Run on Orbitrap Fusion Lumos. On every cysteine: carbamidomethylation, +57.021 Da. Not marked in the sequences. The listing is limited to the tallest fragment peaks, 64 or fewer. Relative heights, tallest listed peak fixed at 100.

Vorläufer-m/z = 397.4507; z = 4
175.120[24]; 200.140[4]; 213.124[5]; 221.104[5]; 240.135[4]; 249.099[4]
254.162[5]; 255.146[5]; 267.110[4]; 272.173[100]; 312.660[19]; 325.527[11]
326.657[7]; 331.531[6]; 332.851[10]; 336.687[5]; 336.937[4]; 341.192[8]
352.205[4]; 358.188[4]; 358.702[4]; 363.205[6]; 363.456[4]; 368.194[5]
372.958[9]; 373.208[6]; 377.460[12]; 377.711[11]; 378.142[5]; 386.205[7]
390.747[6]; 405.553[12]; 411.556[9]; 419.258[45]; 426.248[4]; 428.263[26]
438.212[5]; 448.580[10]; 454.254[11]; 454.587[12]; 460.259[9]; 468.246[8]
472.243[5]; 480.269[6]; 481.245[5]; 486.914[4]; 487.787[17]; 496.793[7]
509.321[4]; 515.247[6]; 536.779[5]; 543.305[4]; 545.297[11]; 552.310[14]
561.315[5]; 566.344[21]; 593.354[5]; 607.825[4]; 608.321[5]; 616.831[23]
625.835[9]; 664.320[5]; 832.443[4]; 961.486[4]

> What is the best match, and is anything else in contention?
GAKEEHGGLIRS(ph)PR (0.99)

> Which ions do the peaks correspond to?
175.120	y1
200.140	internal AK
240.135	b3-NH3
249.099	internal EH-H2O
254.162	y2-H2O
255.146	y2-NH3
267.110	internal EH
272.173	y2
326.657	b6 2+
341.192	y3-H3PO4
358.188	y9 3+
368.194	b4-H2O
372.958	precursor-H3PO4 4+
373.208	precursor-H3PO4 4+ isotope
386.205	b4
390.747	y7-H3PO4 2+
419.258	y8-H3PO4 2+
468.246	y8 2+
486.914	y12 3+
487.787	y9-H3PO4 2+
515.247	b5
536.779	y9 2+
552.310	y10-H3PO4 2+
616.831	y11-H3PO4 2+

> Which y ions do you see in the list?
y1, y2, y8, y9 and y12.

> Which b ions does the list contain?
b4, b5 and b6.